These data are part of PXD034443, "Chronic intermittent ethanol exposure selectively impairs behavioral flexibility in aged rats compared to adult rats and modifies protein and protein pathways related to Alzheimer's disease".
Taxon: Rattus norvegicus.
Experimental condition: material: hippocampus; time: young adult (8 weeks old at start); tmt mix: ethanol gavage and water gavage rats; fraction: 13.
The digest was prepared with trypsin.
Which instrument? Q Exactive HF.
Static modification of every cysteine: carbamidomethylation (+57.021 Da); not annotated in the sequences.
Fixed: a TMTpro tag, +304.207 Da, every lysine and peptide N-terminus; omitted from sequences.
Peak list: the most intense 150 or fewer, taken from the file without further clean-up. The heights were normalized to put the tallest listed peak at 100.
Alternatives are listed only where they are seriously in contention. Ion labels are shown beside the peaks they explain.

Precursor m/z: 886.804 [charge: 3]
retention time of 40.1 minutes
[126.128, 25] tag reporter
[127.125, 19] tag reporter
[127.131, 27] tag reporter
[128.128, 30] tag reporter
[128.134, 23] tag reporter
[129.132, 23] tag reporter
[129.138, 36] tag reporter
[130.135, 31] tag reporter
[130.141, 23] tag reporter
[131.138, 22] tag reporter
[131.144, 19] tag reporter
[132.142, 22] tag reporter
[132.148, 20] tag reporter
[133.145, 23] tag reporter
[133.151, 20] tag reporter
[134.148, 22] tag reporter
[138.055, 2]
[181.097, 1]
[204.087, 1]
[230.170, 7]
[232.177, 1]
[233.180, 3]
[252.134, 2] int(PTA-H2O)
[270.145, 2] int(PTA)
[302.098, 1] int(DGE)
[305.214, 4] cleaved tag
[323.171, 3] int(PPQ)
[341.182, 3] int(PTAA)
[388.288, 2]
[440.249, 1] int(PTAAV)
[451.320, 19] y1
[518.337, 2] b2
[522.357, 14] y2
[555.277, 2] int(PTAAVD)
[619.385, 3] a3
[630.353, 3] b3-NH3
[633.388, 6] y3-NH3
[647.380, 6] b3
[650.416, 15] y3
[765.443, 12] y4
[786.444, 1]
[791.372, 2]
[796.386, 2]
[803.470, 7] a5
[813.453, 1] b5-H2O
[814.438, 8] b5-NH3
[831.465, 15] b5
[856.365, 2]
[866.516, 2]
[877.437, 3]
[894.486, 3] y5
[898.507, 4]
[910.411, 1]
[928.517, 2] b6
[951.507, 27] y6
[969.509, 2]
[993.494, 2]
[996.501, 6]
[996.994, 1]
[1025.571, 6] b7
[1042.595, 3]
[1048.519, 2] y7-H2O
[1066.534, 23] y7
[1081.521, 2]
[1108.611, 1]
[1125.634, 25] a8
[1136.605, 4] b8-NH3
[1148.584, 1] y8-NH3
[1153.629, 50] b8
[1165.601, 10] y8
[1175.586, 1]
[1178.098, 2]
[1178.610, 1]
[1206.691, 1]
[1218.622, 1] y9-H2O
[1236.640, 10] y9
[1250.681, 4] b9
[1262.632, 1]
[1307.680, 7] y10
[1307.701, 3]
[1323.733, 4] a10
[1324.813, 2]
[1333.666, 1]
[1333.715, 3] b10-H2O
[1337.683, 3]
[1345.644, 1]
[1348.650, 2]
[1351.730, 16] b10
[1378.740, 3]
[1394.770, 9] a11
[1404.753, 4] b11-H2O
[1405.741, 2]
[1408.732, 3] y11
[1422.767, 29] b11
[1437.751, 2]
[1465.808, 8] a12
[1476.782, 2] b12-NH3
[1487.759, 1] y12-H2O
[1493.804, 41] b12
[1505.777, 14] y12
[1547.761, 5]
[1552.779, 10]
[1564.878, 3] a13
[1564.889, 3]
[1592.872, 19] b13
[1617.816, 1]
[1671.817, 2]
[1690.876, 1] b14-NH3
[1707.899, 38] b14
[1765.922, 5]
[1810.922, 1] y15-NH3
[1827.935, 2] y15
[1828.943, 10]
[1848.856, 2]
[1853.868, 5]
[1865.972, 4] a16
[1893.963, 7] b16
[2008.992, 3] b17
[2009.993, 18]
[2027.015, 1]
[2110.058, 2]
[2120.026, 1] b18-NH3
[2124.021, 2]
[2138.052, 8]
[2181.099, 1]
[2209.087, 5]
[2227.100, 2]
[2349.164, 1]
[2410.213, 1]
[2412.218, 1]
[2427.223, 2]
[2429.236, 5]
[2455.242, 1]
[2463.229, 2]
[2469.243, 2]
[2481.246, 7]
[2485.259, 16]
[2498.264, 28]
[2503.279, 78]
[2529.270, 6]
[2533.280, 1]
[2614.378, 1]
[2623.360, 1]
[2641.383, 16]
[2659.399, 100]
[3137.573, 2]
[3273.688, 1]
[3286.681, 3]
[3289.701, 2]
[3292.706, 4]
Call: GREPSPPQPTAAVDGEDQAK
Conf.: 0.99
Modified residues: only the fixed ones
Calculated mass: 2657.3906 Da
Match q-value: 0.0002
Organism: Rattus norvegicus
Order not fixed by the main ion series: G1-R2, P4-S5